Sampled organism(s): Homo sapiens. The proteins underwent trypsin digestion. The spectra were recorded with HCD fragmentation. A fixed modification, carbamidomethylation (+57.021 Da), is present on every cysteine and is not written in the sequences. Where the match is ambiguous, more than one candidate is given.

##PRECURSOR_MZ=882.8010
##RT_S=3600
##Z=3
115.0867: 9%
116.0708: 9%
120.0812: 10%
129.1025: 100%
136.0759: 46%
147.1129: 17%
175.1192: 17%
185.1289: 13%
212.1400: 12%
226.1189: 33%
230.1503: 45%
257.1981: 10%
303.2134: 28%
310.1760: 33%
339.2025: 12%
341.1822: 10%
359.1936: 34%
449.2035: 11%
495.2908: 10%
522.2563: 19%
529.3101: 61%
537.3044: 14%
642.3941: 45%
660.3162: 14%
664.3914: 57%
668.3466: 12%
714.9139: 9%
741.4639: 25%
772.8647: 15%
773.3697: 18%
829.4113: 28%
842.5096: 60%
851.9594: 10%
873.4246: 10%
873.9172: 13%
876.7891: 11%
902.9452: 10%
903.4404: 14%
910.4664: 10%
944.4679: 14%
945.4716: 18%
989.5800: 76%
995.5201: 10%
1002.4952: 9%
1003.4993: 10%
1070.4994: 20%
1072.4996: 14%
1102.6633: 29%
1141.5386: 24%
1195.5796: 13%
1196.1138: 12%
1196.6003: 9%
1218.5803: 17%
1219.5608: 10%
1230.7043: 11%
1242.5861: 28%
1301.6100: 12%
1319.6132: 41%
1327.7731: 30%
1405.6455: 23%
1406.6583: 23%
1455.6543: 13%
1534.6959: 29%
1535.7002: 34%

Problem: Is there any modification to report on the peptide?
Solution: No, none.

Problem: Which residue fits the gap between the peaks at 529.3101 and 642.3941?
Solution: Gap of 113.0840 observed, consistent with residue mass 113.0841 for leucine or isoleucine (L/I).

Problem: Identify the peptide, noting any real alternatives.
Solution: KKIEEAMDGSETPQLFTVLPEKR (99%)

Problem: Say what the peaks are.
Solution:
- y1, 175.1192
- y2, 303.2134
- y4, 529.3101
- y5, 642.3941
- y6, 741.4639
- y7, 842.5096
- y8, 989.5800
- y8++, 495.2908
- y9, 1102.6633
- y11, 1327.7731
- y11++, 664.3914
- y12++, 714.9139
- b2, 257.1981
- b2++, 129.1025
- b8, 945.4716
- b9, 1002.4952
- b11, 1218.5803
- b12, 1319.6132
- b12++, 660.3162
- b14++, 772.8647
- b15++, 829.4113
- b16++, 902.9452
- b10-NH3, 1072.4996
- b12-H2O, 1301.6100
- b17-H2O++, 944.4679
- prec-H2O+++, 876.7891
- PQ internal, 226.1189
- PQL internal, 339.2025
- imm(F), 120.0812
- b14++ M+1, 773.3697
- b16++ M+1, 903.4404
- b9 M+1, 1003.4993
Likely co-fragmented peptide: TKEYTACELMNIYK/2 at m/z 882.42, with y1 147.1129, b2 230.1503, y2 310.1760, b3 359.1936, b4 522.2563, y4 537.3044, y5 668.3466, y7 910.4664, y8 1070.4994, y9 1141.5386, y10 1242.5861, y11 1405.6455, y12 1534.6959